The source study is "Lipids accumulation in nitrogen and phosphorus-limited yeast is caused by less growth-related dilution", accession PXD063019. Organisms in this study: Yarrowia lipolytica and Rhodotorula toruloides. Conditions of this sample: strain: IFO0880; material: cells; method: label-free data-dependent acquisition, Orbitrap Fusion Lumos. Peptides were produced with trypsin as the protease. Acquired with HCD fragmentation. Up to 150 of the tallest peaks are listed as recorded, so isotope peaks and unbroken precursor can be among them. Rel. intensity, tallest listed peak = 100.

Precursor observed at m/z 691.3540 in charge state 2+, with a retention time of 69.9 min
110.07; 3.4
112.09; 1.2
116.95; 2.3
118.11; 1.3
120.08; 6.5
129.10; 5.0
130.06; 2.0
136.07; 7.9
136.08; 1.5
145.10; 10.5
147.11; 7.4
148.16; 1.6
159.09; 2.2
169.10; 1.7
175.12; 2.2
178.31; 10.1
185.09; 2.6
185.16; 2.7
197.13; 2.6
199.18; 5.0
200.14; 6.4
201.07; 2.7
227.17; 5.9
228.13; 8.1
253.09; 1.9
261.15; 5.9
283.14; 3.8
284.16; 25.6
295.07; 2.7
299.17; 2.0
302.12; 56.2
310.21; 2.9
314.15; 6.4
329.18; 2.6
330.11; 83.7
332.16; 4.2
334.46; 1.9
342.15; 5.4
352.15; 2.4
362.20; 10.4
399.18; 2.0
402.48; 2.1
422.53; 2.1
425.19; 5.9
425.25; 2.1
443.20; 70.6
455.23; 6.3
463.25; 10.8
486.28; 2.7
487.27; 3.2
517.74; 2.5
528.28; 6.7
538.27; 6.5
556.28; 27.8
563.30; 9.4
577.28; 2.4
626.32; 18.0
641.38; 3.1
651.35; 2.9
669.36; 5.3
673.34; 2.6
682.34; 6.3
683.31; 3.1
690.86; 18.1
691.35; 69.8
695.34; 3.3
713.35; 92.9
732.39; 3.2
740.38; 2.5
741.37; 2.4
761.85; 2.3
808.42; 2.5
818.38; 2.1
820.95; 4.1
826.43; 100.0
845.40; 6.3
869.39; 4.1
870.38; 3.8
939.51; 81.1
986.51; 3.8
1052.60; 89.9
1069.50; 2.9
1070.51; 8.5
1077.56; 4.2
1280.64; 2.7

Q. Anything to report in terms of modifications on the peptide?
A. Yes, specifically N-ethylmaleimide on C2.

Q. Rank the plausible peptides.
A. TC(+125.05)LLISYTTNK
Probability correct: 99%

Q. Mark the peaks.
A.
826.43,y7+
713.35,y6+
1052.60,y9+
330.11,b2+
939.51,y8+
443.20,b3+
691.35,precursor++
302.12,a2+
556.28,b4+
626.32,y5+
463.25,y4+
362.20,y3+
136.07,imm(Y)
147.11,y1+
528.28,a4+
538.27,b4-H2O+
314.15,internal C(+125.05)L-CO
455.23,internal C(+125.05)LL
425.19,b3-H2O+
261.15,y2+
227.17,internal LL
342.15,internal C(+125.05)L
669.36,b5+
129.10,y1-H2O+
199.18,internal LL-CO
695.34,y6-H2O+
651.35,b5-H2O+
1280.64,y10+
808.42,y7-H2O+
352.15,internal SYT

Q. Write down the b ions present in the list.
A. b2, b3, b4 and b5.

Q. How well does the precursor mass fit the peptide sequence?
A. Taking 691.3552 as the calculated m/z, the error equals -1.8 ppm.

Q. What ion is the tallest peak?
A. That peak, m/z 826.43, is y7+: the last 7 residues (ISYTTNK), charge 1+.

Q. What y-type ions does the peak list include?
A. y1, y2, y3, y4, y5, y6, y7, y8, y9 and y10.